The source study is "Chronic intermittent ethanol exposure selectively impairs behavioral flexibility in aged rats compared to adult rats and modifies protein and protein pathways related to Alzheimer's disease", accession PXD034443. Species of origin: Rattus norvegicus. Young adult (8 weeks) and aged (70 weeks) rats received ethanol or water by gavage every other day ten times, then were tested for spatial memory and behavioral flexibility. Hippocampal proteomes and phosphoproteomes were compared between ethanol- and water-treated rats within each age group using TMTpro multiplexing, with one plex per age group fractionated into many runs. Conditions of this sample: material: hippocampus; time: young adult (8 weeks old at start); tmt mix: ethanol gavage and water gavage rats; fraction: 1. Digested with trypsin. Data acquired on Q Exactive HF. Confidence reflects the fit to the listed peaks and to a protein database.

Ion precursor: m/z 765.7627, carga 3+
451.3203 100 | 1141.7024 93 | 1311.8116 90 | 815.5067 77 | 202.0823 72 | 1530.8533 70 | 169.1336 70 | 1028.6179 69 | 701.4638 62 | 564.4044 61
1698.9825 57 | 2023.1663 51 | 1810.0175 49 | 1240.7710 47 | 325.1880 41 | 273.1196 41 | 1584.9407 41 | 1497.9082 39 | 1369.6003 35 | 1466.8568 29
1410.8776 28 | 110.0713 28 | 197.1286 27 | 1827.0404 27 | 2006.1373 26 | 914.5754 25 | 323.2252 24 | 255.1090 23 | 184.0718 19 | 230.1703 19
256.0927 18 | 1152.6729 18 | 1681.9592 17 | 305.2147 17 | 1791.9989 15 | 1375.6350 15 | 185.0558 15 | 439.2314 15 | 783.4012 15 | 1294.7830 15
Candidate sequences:
1) NSAPVQNSSVAVLNVNHIK[TMTpro] - 99%
Modified residues: a TMTpro tag on K19
Formula: C93[13C]7H168N28[15N]2O31
Monoisotopic mass: 2294.2667 Da
Precursor mass error: -0.2 ppm
Bonds covered: 16 of 18
From protein: Ankyrin repeat domain-containing protein 17 (Ankrd17, A0A8I6AAR9)
Order taken from the database: N1-S2, P4-V5
Fragment ions: 110.07 (imm H) | 169.13 (internal PV-CO) | 184.07 (b2-H2O) | 185.06 (b2-NH3) | 197.13 (internal PV) | 202.08 (b2) | 255.11 (b3-H2O) | 256.09 (b3-NH3) | 273.12 (b3) | 305.21 (intact tag) | 325.19 (internal PVQ) | 439.23 (internal PVQN) | 451.32 (y1) | 564.40 (y2) | 701.46 (y3) | 815.51 (y4) | 914.58 (y5) | 1028.62 (y6) | 1141.70 (y7) | 1240.77 (y8) | 1294.78 (y9-NH3) | 1311.81 (y9) | 1410.88 (y10) | 1497.91 (y11) | 1584.94 (y12) | 1681.96 (y13-NH3) | 1698.98 (y13) | 1810.02 (y14-NH3) | 1827.04 (y14) | 2006.14 (y16-NH3) | 2023.17 (y16)